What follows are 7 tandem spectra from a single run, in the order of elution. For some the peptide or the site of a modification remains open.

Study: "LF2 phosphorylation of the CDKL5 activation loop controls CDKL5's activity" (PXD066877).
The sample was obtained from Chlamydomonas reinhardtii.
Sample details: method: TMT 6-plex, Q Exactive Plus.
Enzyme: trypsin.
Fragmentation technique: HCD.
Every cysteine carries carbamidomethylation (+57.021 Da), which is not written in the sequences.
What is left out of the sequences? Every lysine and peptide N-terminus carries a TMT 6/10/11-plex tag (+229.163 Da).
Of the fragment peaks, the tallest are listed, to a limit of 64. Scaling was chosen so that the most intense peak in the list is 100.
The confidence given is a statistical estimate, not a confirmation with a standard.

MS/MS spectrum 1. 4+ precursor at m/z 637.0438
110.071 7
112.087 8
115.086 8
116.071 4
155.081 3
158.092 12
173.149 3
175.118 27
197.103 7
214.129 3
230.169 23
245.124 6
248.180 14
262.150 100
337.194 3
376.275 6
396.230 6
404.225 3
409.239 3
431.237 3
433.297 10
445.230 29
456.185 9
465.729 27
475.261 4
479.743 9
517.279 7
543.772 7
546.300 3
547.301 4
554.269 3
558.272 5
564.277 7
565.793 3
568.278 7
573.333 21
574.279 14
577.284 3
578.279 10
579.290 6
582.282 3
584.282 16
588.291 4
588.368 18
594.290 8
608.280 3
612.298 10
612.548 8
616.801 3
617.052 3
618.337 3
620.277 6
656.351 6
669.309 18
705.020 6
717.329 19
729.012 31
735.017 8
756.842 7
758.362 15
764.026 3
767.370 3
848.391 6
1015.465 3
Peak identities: 175.118 y1 | 262.150 y2 | 620.277 y5 | 717.329 y6 | 465.729 y8²⁺ | 517.279 b3 | 337.194 b4²⁺ | 445.230 b6²⁺ | 158.092 y1-NH3 | 245.124 y2-NH3 | 656.351 b4-NH3 | 479.743 b7-H3PO4²⁺ | 543.772 b9-H3PO4²⁺ | 579.290 b10-H3PO4²⁺ | 758.362 b14-H3PO4²⁺ | 155.081 internal PG | 214.129 internal GR | 456.185 internal PGWD | 112.087 R-NH3 immonium | 230.169 intact tag
Leading candidate: TGERTDS[Phospho]AGAVGSDGRPGWDSR as its M+2 isotope
Confidence: 0.90
Close rivals: TGERT[Phospho]DSAGAVGSDGRPGWDSR as its M+2 isotope (0.05)
Modifications: phosphorylation on S7 | Cleavages seen: 8 of 21 | Precursor neutral mass: 2544.146 Da (M+2 peak)

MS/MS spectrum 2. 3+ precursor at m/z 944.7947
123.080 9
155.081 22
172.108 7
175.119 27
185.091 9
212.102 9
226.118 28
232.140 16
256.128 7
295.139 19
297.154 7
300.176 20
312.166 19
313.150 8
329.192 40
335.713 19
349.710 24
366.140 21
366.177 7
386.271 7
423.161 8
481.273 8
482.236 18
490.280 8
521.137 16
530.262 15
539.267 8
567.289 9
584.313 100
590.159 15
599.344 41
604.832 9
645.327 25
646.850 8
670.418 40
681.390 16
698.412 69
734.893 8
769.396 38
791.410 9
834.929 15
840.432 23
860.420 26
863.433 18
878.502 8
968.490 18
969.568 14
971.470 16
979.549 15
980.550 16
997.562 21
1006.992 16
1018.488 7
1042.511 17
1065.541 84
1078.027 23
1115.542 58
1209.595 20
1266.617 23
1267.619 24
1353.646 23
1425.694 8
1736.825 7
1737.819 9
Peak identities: 175.119 y1 | 232.140 y2 | 329.192 y3 | 584.313 y6 | 769.396 y8 | 840.432 y9 | 968.490 y11 | 1065.541 y12 | 1209.595 y14 | 1266.617 y15 | 1353.646 y16 | 1736.825 y21 | 1018.488 y24²⁺ | 386.271 b1 | 312.166 y3-NH3 | 567.289 y6-NH3 | 599.344 b4-H3PO4 | 300.176 b4-H3PO4²⁺ | 698.412 b5-H3PO4 | 349.710 b5-H3PO4²⁺ | 997.562 b8-H3PO4 | 539.267 b8-H2O²⁺ | 604.832 b11-H3PO4²⁺ | 791.410 b16-H3PO4²⁺ | 834.929 b17-H3PO4²⁺ | 155.081 internal PG | 185.091 internal SP | 212.102 internal PGG | 226.118 internal QP | 256.128 internal TPG | 297.154 internal PGAA | 313.150 internal TPGG | 482.236 internal PGAAGQ | 1267.619 y15 13C | 1737.819 y21 13C
Leading candidate: RSGS[Phospho]VPTTPGGTASGGSPGAAGQPGTPGR as its M+1 isotope
Confidence: 0.75
Close rivals: RS[Phospho]GSVPTTPGGTASGGSPGAAGQPGTPGR as its M+1 isotope (0.25)
Precursor neutral mass: 2831.362 Da (M+1 peak)

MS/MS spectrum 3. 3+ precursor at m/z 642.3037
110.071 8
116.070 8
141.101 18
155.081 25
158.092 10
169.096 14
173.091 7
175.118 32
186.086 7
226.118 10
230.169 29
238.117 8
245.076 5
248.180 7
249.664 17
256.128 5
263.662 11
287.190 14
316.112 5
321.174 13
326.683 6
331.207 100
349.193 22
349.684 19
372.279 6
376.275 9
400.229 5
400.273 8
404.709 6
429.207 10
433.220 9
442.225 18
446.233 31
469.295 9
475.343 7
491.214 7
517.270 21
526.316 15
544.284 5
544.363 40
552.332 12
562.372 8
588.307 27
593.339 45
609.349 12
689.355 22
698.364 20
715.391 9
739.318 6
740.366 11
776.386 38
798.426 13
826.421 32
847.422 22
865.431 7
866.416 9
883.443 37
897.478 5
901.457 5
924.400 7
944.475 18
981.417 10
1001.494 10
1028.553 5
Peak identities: 175.118 y1 | 331.207 y3 | 446.233 y4 | 517.270 y5 | 588.307 y6 | 689.355 y7 | 776.386 y8 | 847.422 y9 | 944.475 y10 | 1001.494 y11 | 287.190 b1 | 400.273 b2 | 739.318 b5 | 924.400 b7 | 981.417 b8 | 158.092 y1-NH3 | 429.207 y4-NH3 | 469.295 b3-H3PO4 | 526.316 b4-H3PO4 | 698.364 b6-H3PO4 | 826.421 b7-H3PO4 | 883.443 b8-H3PO4 | 372.279 a2 | 141.101 internal PA-CO | 155.081 internal GP | 169.096 internal PA | 173.091 internal TA | 186.086 internal GQ | 226.118 internal GPA | 238.117 internal PAS-H2O | 256.128 internal PAS | 230.169 intact tag
Leading candidate: GIS[Phospho]GDGQGPASTAAN[Deamidated]GVR
Confidence: 0.90
Close rivals: nothing close
Modifications: phosphorylation on S3 and deamidation on N15 | Cleavages seen: 13 of 17 | Precursor neutral mass: 1923.889 Da

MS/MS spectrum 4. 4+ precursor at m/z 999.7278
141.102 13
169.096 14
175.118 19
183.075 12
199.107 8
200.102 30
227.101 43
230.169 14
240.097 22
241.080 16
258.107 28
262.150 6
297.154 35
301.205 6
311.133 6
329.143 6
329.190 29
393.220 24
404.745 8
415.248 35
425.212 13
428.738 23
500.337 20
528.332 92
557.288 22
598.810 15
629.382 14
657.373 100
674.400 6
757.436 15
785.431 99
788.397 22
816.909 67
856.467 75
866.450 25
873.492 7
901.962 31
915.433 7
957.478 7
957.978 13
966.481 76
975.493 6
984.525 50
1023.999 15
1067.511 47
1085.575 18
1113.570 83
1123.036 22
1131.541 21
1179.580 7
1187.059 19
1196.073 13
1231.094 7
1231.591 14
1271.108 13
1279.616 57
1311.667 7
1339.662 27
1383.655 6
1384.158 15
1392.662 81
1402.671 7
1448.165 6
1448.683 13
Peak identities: 175.118 y1 | 262.150 y2 | 915.433 y19²⁺ | 301.205 b1 | 415.248 b3 | 528.332 b4 | 657.373 b5 | 785.431 b6 | 856.467 b7 | 984.525 b8 | 1113.570 b9 | 1339.662 b11 | 598.810 y12-H3PO4²⁺ | 788.397 y17-H3PO4²⁺ | 816.909 y18-H3PO4²⁺ | 866.450 y19-H3PO4²⁺ | 901.962 y20-H3PO4²⁺ | 966.481 y21-H3PO4²⁺ | 1023.999 y22-H3PO4²⁺ | 1067.511 y23-H3PO4²⁺ | 1131.541 y24-H3PO4²⁺ | 1231.094 y26-H3PO4²⁺ | 1279.616 y27-H3PO4²⁺ | 1392.662 y29-H3PO4²⁺ | 500.337 a4 | 629.382 a5 | 757.436 a6 | 1085.575 a9 | 1311.667 a11 | 141.102 internal PA-CO | 169.096 internal PA | 199.107 internal EP-CO | 200.102 internal QA | 227.101 internal EP | 240.097 internal EQ-H2O | 258.107 internal EQ | 297.154 internal PAQ | 311.133 internal EQA-H2O | 329.143 internal EQA | 425.212 internal PAQQ | 230.169 intact tag | 1231.591 y26-H3PO4²⁺ 13C
Leading candidate: AGGLEQAQEPEPAQQSDEAVGPGGPAPPSRSAS[Phospho]QAASR as its M+1 isotope
Confidence: 0.35
Close rivals: AGGLEQAQEPEPAQQSDEAVGPGGPAPPSRS[Phospho]ASQAASR as its M+1 isotope (0.30); AGGLEQAQEPEPAQQSDEAVGPGGPAPPS[Phospho]RSASQAASR as its M+1 isotope (0.25); AGGLEQAQEPEPAQQSDEAVGPGGPAPPSRSASQAAS[Phospho]R as its M+1 isotope (0.05)
Precursor neutral mass: 3994.882 Da (M+1 peak)

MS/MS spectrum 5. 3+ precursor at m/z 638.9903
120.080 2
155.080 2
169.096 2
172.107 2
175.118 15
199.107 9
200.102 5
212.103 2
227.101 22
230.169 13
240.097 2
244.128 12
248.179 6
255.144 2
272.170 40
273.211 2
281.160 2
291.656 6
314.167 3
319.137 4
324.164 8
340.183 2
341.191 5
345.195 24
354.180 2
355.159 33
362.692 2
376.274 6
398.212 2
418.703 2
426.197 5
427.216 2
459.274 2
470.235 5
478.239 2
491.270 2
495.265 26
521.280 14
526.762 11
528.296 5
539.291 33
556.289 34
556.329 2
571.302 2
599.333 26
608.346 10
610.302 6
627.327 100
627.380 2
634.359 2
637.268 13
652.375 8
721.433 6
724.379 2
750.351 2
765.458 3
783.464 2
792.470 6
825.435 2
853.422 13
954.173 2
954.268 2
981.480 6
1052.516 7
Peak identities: 175.118 y1 | 272.170 y2 | 637.268 y5 | 319.137 y5²⁺ | 750.351 y6 | 345.195 b1 | 556.289 b3 | 627.327 b4 | 724.379 b5 | 853.422 b6 | 981.480 b7 | 1052.516 b8 | 255.144 y2-NH3 | 341.191 y3-H3PO4 | 539.291 y5-H3PO4 | 652.375 y6-H3PO4 | 765.458 y7-H3PO4 | 610.302 b4-NH3 | 528.296 a3 | 599.333 a4 | 169.096 internal AP | 172.107 internal QA-CO | 199.107 internal PT | 200.102 internal QA | 212.103 internal PN | 227.101 internal PE | 355.159 internal PEQ | 426.197 internal APEQ | 230.169 intact tag
Leading candidate: DPNAPEQALIPTS[Phospho]PR
Confidence: 0.98
Close rivals: nothing close
Modifications: phosphorylation on S13 | Cleavages seen: 11 of 14 | Precursor neutral mass: 1913.949 Da

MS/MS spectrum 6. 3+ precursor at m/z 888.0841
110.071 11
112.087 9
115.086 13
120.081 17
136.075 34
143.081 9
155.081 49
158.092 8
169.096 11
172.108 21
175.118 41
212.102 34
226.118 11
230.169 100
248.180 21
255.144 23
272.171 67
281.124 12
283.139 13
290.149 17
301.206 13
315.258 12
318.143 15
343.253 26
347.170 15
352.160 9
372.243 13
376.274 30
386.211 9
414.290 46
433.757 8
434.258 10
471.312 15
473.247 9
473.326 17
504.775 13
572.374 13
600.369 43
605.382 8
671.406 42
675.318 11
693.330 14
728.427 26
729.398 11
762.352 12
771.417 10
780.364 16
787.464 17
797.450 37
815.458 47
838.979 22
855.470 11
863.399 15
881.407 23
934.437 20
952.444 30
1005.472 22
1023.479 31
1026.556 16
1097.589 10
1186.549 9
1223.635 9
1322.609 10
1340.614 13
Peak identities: 175.118 y1 | 272.171 y2 | 473.247 y5 | 693.330 y7 | 347.170 y7²⁺ | 780.364 y8 | 881.407 y9 | 952.444 y10 | 1023.479 y11 | 1186.549 y12 | 1340.614 y14 | 343.253 b1 | 414.290 b2 | 600.369 b3 | 671.406 b4 | 728.427 b5 | 815.458 b6 | 1026.556 b9 | 1097.589 b10 | 158.092 y1-NH3 | 255.144 y2-NH3 | 675.318 y7-H2O | 762.352 y8-H2O | 863.399 y9-H2O | 934.437 y10-H2O | 1005.472 y11-H2O | 1322.609 y14-H2O | 797.450 b6-H2O | 1223.635 b12-H3PO4 | 315.258 a1 | 572.374 a3 | 787.464 a6 | 115.086 internal AA-CO | 143.081 internal AA | 155.081 internal PG | 212.102 internal PGG | 283.139 internal PGGA | 318.143 internal PGY | 112.087 R-NH3 immonium | 136.075 Y immonium | 230.169 intact tag
Leading candidate: LAWAGSPGGAS[Phospho]GPGYAATSGYGGSPR as its M+1 isotope
Confidence: 0.99
Close rivals: nothing close
Modifications: phosphorylation on S11 | Cleavages seen: 18 of 25 | Precursor neutral mass: 2661.230 Da (M+1 peak)

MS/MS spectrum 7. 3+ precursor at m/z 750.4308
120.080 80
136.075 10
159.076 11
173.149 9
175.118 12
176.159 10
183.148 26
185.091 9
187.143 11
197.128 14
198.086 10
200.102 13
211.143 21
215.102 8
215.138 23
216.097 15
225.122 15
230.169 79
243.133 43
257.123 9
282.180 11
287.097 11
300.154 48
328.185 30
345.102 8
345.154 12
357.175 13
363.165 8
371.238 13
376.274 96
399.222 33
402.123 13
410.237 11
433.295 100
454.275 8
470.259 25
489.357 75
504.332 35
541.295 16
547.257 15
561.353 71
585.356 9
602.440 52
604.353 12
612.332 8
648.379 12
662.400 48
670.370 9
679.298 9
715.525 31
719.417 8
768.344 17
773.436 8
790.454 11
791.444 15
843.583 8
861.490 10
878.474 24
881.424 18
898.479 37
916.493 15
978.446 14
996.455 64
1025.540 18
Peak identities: 376.274 y1 | 489.357 y2 | 602.440 y3 | 715.525 y4 | 843.583 y5 | 768.344 b6 | 881.424 b7 | 996.455 b8 | 679.298 b5-H2O | 670.370 b6-H3PO4 | 898.479 b8-H3PO4 | 978.446 b8-H2O | 282.180 internal PLA | 300.154 internal ALD | 410.237 internal PLAQ | 230.169 intact tag
Leading candidate: TAGGT[Phospho]ALDPLAQQLILK as its M+1 isotope
Confidence: 0.65
Close rivals: T[Phospho]AGGTALDPLAQQLILK as its M+1 isotope (0.30)
Precursor neutral mass: 2248.271 Da (M+1 peak)